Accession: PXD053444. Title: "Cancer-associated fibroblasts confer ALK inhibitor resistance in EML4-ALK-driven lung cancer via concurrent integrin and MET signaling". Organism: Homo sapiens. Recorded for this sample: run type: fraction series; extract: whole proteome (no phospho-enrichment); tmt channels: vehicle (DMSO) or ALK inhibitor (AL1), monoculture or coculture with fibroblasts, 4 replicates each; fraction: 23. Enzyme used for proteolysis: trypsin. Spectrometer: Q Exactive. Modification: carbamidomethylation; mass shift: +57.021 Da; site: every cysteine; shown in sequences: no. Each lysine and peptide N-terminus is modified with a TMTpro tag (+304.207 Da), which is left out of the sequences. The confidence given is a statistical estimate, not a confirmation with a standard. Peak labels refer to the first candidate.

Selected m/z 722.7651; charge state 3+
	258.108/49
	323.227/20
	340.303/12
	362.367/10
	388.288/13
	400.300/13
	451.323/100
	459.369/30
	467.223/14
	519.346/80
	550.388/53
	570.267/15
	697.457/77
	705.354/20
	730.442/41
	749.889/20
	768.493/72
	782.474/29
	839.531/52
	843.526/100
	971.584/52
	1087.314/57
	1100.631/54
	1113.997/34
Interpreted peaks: 258.108 (QE internal), 451.323 (y1), 519.346 (b2), 550.388 (y2), 697.457 (y3), 730.442 (b4), 768.493 (y4), 839.531 (y5), 843.526 (b5), 971.584 (b6), 1100.631 (b7)
Top hit: TLPNIQEVQAAFVK
Reliability: 99%
Error: +1.4 ppm
Share of listed intensity explained: 72%
Bonds covered: 10 of 13
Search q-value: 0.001
Protein: Myotubularin-related protein 10 (MTMR10, Q9NXD2)
Measured neutral mass: 2165.273 Da
Residues whose order the peaks leave open: T1-L2, P3-N4, V8-Q9